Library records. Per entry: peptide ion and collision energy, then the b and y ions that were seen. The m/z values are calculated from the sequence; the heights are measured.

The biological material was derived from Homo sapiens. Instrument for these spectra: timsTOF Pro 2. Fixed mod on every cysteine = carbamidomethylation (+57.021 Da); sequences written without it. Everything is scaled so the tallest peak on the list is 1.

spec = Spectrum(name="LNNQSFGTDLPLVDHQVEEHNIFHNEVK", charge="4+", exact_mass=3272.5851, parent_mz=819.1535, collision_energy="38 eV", m_z=[470.236,489.267,626.326,633.815,747.870,773.394,886.478,977.432,987.477,1000.521,1090.516,1092.545,1285.635], intensity=[0.52,0.52,0.57,1.00,0.40,0.52,0.37,0.42,0.51,0.16,0.24,0.40,0.34], assignment=["b4","y4","y5","y10++","y12++","y6","y7","b9","y16++","y8","b10","y18++","y22++"])

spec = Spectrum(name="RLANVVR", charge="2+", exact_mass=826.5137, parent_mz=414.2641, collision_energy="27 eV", m_z=[341.230,373.256,455.272,487.299,554.341,558.336,653.409,671.420], intensity=[0.75,0.79,0.80,0.93,1.00,0.48,0.40,0.75], assignment=["b3","y3","b4","y4","b5","y5","b6","y6"])

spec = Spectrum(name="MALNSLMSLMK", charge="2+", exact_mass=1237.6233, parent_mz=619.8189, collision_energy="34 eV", m_z=[391.237,478.269,609.310,630.328,722.394,809.426,923.469,961.485,1036.553,1107.590], intensity=[0.25,0.69,1.00,0.58,0.60,0.88,0.61,0.42,0.50,0.61], assignment=["y3","y4","y5","b6","y6","y7","y8","b9","y9","y10"])

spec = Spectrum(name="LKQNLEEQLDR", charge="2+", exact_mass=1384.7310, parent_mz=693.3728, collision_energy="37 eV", m_z=[242.186,370.245,531.289,597.372,660.331,726.414,789.374,855.457,902.458,1016.501,1144.559], intensity=[0.25,1.00,0.36,0.57,0.32,0.37,0.36,0.40,0.11,0.46,0.50], assignment=["b2","b3","y4","b5","y5","b6","y6","b7","y7","y8","y9"])

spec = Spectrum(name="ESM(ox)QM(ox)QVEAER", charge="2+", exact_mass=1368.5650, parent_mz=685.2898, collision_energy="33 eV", m_z=[304.162,375.199,492.176,504.241,603.310,731.368,866.338,878.404,995.381,1006.462,1153.498], intensity=[0.56,0.41,0.28,1.00,0.69,0.62,0.24,0.59,0.38,0.26,0.36], assignment=["y2","y3","b4","y4","y5","y6","b7","y7","b8","y8","y9"])

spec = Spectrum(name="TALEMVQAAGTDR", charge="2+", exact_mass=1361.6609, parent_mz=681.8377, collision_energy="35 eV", m_z=[286.176,391.194,415.219,448.215,519.252,546.259,590.289,645.328,718.348,773.386,817.416,844.423,948.457,1077.499,1190.583], intensity=[0.61,0.42,0.72,0.56,0.25,0.82,0.55,0.35,0.77,0.36,0.47,0.32,1.00,0.53,0.43], assignment=["b3","y3","b4","y4","y5","b5","y6","b6","y7","b7","y8","b8","y9","y10","y11"])

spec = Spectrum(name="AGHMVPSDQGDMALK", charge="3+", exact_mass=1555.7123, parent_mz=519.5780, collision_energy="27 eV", m_z=[297.147,397.165,462.274,490.716,496.234,634.323,680.318,762.381,795.345,877.408,980.425], intensity=[0.66,0.27,0.34,0.43,0.41,1.00,0.26,0.34,0.33,0.67,0.34], assignment=["b6++","b4","y4","b10++","b5","y6","b7","y7","b8","y8","b10"])

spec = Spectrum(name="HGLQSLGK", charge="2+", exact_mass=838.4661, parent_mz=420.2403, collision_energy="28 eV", m_z=[204.134,308.172,317.218,404.250,436.230,523.262,532.309,636.346,645.393,693.368,702.414], intensity=[0.38,0.37,0.43,1.00,0.46,0.43,0.36,0.65,0.31,0.50,0.51], assignment=["y2","b3","y3","y4","b4","b5","y5","b6","y6","b7","y7"])

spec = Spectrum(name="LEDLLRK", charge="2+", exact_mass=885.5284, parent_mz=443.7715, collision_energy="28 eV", m_z=[303.214,358.161,416.298,529.382,644.409,740.430,773.452], intensity=[0.39,0.52,0.28,0.33,0.54,0.29,1.00], assignment=["y2","b3","y3","y4","y5","b6","y6"])

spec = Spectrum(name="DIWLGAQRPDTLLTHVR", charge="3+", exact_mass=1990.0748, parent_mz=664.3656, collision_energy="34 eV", m_z=[411.246,415.198,512.294,526.298,585.303,604.349,625.378,668.378,703.897,732.408,738.462,788.950,839.510,881.989,1051.589], intensity=[0.33,0.56,0.16,0.48,0.47,0.48,0.50,0.42,0.38,1.00,0.25,0.35,0.31,0.77,0.20], assignment=["y3","b3","y4","y9++","b5","y10++","y5","y11++","y12++","y13++","y6","y14++","y7","y15++","y9"])